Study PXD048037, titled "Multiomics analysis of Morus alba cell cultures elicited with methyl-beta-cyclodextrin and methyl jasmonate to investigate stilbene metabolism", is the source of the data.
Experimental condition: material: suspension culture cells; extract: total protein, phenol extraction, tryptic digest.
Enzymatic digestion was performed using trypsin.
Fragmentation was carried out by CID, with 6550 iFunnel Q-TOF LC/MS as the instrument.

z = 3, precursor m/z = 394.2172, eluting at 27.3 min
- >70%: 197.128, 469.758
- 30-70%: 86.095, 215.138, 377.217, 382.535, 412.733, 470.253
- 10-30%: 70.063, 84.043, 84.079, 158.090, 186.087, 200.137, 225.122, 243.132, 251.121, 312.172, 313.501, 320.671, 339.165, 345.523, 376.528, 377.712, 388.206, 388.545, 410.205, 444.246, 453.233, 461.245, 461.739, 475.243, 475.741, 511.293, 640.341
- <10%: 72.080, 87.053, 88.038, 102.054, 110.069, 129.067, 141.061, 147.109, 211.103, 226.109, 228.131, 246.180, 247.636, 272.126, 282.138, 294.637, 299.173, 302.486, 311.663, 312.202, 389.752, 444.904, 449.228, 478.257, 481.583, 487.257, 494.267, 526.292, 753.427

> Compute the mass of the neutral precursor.
Neutral mass: 1179.630 Da; formula: (m/z − 1.00728) × 3.

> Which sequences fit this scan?
1. EINALEQHVK (confidence 99%)

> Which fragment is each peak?
- 246.180: y2
- 511.293: y4
- 640.341: y5
- 320.671: y5^2
- 753.427: y6
- 377.217: y6^2
- 412.733: y7^2
- 469.758: y8^2
- 526.292: y9^2
- 243.132: b2
- 494.267: y4-17
- 247.636: y4-17^2
- 311.663: y5-18^2
- 461.245: y8-17^2
- 225.122: b2-18
- 339.165: b3-18
- 410.205: b4-18
- 102.054: a1
- 215.138: a2
- 388.206: parent-18^3
- 388.545: parent-17^3
- 158.090: NA-28 internal
- 186.087: NA internal
- 299.173: INA internal
- 72.080: Imm-V
- 84.043: Imm-E-18
- 84.079: Imm-K-17
- 86.095: Imm-L/I
- 110.069: Imm-H

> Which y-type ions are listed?
y2, y4, y5, y6, y7, y8 and y9.

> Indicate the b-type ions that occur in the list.
b2.

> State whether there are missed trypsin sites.
Missed cleavages: none.